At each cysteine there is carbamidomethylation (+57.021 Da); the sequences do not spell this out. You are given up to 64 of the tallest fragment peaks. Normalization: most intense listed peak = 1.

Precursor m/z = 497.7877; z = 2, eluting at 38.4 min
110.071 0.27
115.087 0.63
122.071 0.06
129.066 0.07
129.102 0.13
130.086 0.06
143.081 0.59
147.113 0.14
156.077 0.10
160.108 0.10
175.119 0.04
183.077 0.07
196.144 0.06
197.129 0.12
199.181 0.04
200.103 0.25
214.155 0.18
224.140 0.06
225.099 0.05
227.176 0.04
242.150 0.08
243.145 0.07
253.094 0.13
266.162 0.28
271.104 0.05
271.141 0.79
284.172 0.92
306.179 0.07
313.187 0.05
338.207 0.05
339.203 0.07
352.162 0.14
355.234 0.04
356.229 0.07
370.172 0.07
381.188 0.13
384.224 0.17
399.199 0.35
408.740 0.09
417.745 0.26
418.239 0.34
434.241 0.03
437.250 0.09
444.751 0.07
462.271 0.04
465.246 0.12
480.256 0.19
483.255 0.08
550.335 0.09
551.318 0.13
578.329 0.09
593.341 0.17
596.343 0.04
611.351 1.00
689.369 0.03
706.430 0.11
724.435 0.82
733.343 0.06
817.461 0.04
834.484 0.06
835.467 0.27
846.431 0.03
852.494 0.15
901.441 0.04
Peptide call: AAQIIVDHK (prob. 99%)
Mods: none; Elemental formula: C44H75N13O13; Calculated monoisotopic mass: 993.5607 Da; Mass error: +0.1 ppm; Matched intensity: 83%; Measured neutral mass: 993.561 Da
Fragment ions: {"147.113": "y1", "284.172": "y2", "399.199": "y3", "611.351": "y5", "306.179": "y5++", "724.435": "y6", "852.494": "y7", "462.271": "y8++", "143.081": "b2", "271.141": "b3", "384.224": "b4", "129.102": "y1-H2O", "130.086": "y1-NH3", "266.162": "y2-H2O", "381.188": "y3-H2O", "480.256": "y4-H2O", "593.341": "y5-H2O", "706.430": "y6-H2O", "834.484": "y7-H2O", "835.467": "y7-NH3", "417.745": "y7-H2O++", "418.239": "y7-NH3++", "115.087": "a2", "243.145": "a3", "356.229": "a4", "199.181": "int II-CO", "200.103": "int AQ", "214.155": "int QI-CO", "225.099": "int DH-CO", "227.176": "int II", "242.150": "int QI", "253.094": "int DH", "313.187": "int AQI", "352.162": "int VDH", "355.234": "int QII", "465.246": "int IVDH", "110.071": "imm H"}

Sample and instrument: Proteolysis was carried out with trypsin. Acquired on Orbitrap Exploris 480 with HCD.